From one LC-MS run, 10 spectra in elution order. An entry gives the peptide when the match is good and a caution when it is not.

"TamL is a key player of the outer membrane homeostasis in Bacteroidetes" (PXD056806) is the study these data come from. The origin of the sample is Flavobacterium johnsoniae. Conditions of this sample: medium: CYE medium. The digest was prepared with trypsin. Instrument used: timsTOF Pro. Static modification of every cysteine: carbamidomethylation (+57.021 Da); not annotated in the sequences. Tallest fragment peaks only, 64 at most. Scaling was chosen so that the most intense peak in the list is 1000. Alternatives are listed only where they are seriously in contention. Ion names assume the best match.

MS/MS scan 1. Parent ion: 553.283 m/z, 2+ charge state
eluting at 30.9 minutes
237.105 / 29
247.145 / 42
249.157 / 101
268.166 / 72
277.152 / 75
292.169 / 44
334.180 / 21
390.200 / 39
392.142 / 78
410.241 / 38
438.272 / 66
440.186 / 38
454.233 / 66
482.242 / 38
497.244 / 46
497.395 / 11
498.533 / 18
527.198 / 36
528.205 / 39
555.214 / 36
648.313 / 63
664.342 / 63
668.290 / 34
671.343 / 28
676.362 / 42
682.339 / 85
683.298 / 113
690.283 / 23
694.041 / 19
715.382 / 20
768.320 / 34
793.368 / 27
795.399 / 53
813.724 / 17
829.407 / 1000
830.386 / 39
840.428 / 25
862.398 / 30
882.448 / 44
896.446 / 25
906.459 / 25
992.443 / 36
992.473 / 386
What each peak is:
438.272	y(3)
682.339	y(5)
829.407	y(6)
992.473	y(7)
277.152	b(2)
668.290	b(5)
249.157	a(2)
392.142	int. FED
Top candidate: LYFEDYKK
Confidence: 0.98
Elemental formula: C54H76N10O15
Explained intensity: 58%
Bonds covered: 4 of 7

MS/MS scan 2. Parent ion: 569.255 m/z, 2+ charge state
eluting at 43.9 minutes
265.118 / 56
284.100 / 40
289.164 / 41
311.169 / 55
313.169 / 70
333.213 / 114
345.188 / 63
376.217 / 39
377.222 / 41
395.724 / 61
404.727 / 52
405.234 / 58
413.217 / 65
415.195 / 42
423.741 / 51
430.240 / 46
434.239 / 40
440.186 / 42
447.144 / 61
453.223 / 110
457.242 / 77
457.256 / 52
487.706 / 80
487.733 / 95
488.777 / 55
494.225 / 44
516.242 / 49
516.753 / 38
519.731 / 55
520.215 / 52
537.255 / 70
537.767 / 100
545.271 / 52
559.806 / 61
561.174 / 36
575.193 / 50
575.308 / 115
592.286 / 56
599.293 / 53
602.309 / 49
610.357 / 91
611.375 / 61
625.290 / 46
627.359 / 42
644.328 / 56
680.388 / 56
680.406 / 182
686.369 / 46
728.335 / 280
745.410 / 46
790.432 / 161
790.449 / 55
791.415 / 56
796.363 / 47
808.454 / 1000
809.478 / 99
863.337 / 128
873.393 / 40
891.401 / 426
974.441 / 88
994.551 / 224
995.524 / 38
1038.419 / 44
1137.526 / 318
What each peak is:
289.164	y(2)
599.293	y(4)
728.335	y(5)
891.401	y(6)
1038.419	y(7)
519.731	y(7)(2+)
873.393	y(6)-H2O
974.441	y(7)-CH4SO
537.255	precursor-CH4SO(2+)
Top candidate: VM(ox)YEFYNR
Confidence: 0.99
Elemental formula: C52H72N12O15S
Explained intensity: 18%
Bonds covered: 5 of 7
Probable second peptide in the scan: AASVQAYLVSK, charge 2, m/z 568.82; its peaks: y(3) 333.213, b(5) 457.242, y(7) 808.454, y(9) 994.551

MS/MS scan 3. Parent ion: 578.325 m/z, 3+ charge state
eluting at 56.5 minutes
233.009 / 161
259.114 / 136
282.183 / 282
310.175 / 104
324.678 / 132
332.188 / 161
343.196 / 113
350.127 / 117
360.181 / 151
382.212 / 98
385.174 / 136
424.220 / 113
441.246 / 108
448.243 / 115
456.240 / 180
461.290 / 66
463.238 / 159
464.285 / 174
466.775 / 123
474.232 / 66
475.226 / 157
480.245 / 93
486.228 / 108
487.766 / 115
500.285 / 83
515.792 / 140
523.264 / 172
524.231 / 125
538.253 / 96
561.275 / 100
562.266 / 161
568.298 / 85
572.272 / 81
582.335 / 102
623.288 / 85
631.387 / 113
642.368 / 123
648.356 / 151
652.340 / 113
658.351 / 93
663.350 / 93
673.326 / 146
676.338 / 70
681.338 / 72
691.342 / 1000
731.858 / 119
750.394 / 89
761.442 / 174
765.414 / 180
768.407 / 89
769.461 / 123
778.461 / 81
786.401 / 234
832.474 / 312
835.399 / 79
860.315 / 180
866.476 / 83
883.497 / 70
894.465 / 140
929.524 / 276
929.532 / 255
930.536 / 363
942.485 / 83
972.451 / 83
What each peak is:
448.243	y(4)
648.356	y(6)
324.678	y(6)(2+)
761.442	y(7)
832.474	y(8)
929.532	y(9)
691.342	b(6)
673.326	b(6)-H2O
663.350	a(6)
282.183	int. IPA
441.246	int. KPNT
Top candidate: YSKPNTIPAISIDSVK
Confidence: 0.90
Elemental formula: C78H129N19O25
Explained intensity: 30%
Bonds covered: 6 of 15

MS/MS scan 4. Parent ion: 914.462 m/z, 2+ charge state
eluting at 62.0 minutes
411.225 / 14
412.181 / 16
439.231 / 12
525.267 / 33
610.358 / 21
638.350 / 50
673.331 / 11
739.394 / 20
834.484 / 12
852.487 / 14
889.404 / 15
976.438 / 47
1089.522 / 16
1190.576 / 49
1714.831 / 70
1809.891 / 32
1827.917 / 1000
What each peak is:
439.231	y(3)
673.331	y(5)
889.404	y(7)
976.438	y(8)
1089.522	y(9)
1190.576	y(10)
1714.831	y(15)
411.225	b(4)
525.267	b(5)
638.350	b(6)
739.394	b(7)
852.487	b(8)
610.358	a(6)
1827.917	precursor
412.181	int. PEAN
Top candidate: IPEANITISTDAYYTR
Confidence: 0.99
Elemental formula: C81H126N20O28
Explained intensity: 97%
Bonds covered: 9 of 15

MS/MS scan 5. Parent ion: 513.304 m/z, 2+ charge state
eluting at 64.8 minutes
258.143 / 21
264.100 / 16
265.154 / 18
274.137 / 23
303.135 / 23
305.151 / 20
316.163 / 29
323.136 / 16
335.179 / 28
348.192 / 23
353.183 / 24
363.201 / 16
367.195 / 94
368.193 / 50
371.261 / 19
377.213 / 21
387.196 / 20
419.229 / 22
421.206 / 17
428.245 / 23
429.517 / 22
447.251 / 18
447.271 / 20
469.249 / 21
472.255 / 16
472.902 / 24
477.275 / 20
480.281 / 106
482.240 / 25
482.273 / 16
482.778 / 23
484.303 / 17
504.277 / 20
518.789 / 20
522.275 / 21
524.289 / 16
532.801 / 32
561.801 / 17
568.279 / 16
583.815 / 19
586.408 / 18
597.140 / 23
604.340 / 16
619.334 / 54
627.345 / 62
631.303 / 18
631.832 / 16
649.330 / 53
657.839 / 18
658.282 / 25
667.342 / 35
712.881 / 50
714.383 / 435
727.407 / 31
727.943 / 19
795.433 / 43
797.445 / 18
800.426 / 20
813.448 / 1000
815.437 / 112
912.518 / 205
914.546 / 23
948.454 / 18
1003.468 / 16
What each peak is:
367.195	y(3)
480.281	y(4)
627.345	y(5)
714.383	y(6)
813.448	y(7)
912.518	y(8)
795.433	y(7)-H2O
348.192	int. SFI
Top candidate: IVVSFIGYK
Confidence: 0.50
Also possible: LVVSFLGYK (0.50)
Leucine and isoleucine cannot be told apart here.

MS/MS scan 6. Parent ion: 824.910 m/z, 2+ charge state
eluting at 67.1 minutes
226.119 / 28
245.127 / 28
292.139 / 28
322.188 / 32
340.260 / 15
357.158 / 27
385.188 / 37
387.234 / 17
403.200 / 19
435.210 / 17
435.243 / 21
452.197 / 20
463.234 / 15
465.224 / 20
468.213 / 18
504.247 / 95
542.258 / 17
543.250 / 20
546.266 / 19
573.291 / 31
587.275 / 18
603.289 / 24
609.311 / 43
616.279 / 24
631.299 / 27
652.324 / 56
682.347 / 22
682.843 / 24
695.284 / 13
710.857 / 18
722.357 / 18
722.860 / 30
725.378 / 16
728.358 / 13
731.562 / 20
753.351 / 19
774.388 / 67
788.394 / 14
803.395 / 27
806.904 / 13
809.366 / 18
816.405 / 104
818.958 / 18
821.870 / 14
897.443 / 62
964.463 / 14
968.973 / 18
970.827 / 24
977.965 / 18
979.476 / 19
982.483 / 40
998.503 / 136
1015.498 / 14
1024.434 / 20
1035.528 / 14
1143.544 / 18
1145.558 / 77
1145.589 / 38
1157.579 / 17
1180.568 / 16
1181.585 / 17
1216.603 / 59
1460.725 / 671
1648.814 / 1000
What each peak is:
322.188	y(2)
897.443	y(7)
998.503	y(8)
1145.558	y(9)
573.291	y(9)(2+)
1216.603	y(10)
682.347	y(11)(2+)
1460.725	y(12)
774.388	y(13)(2+)
504.247	b(5)
722.357	y(12)-NH3(2+)
1180.568	b(11)-H2O
1181.585	b(11)-NH3
816.405	precursor-NH3(2+)
1648.814	precursor
245.127	int. PF
403.200	int. SPFA
463.234	int. PFAF
682.843	y(11)(2+) M+1
722.860	y(12)-NH3(2+) M+1
Top candidate: TSPFAFTGNKFEFR
Confidence: 0.99
Elemental formula: C78H109N19O21
Explained intensity: 73%
Bonds covered: 8 of 13

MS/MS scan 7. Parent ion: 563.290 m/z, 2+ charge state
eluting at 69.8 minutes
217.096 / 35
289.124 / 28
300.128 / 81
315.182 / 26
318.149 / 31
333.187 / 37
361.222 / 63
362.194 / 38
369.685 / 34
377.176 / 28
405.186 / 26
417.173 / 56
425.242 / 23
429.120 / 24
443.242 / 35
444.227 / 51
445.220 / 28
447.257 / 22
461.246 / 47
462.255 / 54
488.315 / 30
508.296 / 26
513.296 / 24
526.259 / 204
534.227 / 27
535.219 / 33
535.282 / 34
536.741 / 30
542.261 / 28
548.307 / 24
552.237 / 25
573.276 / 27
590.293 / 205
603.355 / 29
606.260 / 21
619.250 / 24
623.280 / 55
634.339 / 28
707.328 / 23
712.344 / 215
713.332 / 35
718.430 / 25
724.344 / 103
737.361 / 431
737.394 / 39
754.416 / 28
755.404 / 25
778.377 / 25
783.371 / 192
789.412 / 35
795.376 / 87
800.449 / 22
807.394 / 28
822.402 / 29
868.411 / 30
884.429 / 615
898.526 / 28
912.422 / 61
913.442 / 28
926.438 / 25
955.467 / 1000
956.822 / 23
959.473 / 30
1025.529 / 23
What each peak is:
461.246	y(3)
590.293	y(4)
737.361	y(5)
884.429	y(6)
955.467	y(7)
315.182	y(2)-H2O
443.242	y(3)-H2O
444.227	y(3)-NH3
Top candidate: AVAFFEQWK
Confidence: 0.99
Elemental formula: C56H76N12O13
Explained intensity: 50%
Bonds covered: 5 of 8

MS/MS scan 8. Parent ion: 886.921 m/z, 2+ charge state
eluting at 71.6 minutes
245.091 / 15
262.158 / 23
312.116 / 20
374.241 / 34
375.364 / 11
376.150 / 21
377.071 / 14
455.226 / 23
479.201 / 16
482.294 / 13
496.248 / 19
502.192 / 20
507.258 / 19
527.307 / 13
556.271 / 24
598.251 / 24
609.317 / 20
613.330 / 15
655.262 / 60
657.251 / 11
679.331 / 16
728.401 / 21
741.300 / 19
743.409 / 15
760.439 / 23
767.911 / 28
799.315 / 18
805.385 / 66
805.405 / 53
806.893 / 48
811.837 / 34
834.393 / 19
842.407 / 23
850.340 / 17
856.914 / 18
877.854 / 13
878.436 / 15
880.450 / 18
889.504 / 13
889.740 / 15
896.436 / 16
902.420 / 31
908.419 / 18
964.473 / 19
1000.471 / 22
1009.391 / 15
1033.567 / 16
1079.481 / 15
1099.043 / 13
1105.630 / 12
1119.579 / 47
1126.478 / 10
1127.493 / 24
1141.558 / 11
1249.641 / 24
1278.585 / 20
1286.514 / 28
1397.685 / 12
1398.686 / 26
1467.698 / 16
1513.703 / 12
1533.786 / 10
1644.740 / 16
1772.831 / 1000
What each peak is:
374.241	y(3)
760.439	y(6)
1119.579	y(10)
1397.685	y(12)
805.385	y(14)(2+)
376.150	b(3)
741.300	b(6)
1126.478	b(10)
1286.514	b(11)
743.409	y(6)-NH3
1772.831	precursor
Top candidate: YPDMFSGSQICIINK
Confidence: 0.90
Elemental formula: C78H121N19O24S2
Explained intensity: 55%
Bonds covered: 8 of 14

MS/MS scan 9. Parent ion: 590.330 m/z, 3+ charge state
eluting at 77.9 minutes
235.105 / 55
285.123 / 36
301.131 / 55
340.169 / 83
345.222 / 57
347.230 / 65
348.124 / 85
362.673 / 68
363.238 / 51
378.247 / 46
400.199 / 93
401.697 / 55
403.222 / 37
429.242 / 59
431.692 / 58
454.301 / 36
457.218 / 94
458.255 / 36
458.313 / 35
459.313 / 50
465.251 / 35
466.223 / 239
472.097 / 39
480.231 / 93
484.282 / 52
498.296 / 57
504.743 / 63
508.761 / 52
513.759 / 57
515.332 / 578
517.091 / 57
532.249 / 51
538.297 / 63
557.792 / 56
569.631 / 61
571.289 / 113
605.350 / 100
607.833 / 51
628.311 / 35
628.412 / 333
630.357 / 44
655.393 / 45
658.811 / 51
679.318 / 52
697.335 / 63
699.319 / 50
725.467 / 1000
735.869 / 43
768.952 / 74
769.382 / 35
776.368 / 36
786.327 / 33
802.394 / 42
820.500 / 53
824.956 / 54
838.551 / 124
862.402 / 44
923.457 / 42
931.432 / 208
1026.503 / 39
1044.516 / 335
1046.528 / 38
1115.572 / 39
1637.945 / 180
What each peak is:
345.222	y(3)
458.313	y(4)
515.332	y(5)
628.412	y(6)
725.467	y(7)
363.238	y(7)(2+)
838.551	y(8)
605.350	y(11)(2+)
768.952	y(14)(2+)
1637.945	y(15)
348.124	b(3)
697.335	b(6)
931.432	b(8)
466.223	b(8)(2+)
1044.516	b(9)
571.289	b(10)(2+)
498.296	y(5)-NH3
679.318	b(6)-H2O
340.169	b(6)-H2O(2+)
457.218	b(8)-H2O(2+)
1026.503	b(9)-H2O
513.759	b(9)-H2O(2+)
301.131	int. HY
400.199	int. VHY
Top candidate: MTDIVHYALPLGILGR
Confidence: 0.99
Elemental formula: C81H133N21O21S
Explained intensity: 68%
Bonds covered: 11 of 15

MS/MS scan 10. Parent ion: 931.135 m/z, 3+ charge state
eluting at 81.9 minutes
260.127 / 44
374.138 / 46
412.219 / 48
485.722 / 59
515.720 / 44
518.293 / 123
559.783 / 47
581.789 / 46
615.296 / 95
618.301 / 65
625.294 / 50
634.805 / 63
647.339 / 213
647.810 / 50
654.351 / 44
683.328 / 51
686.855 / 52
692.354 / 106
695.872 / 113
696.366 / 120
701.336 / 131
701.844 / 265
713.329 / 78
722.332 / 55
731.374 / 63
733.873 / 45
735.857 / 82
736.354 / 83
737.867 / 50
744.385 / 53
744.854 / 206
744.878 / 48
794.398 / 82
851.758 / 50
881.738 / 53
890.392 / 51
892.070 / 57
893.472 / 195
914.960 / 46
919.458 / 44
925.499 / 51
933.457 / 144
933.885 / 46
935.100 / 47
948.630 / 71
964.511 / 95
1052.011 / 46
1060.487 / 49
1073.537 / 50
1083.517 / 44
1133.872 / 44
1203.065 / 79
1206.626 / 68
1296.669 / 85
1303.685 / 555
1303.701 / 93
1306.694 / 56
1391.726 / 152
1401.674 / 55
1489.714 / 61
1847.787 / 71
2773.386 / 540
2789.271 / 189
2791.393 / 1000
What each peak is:
518.293	y(4)
647.339	y(5)
794.398	y(6)
893.472	y(7)
964.511	y(8)
1206.626	y(10)
1303.685	y(11)
695.872	y(12)(2+)
731.374	y(13)(2+)
615.296	b(12)(2+)
1401.674	b(14)
701.336	b(14)(2+)
744.854	b(15)(2+)
686.855	y(12)-H2O(2+)
485.722	b(10)-H2O(2+)
1083.517	b(11)-H2O
735.857	b(15)-H2O(2+)
736.354	b(15)-NH3(2+)
2791.393	precursor
Top candidate: EAGDYGRPAALQTASPIEAVFEEITR
Confidence: 0.90
Elemental formula: C122H191N33O42
Explained intensity: 48%
Bonds covered: 10 of 25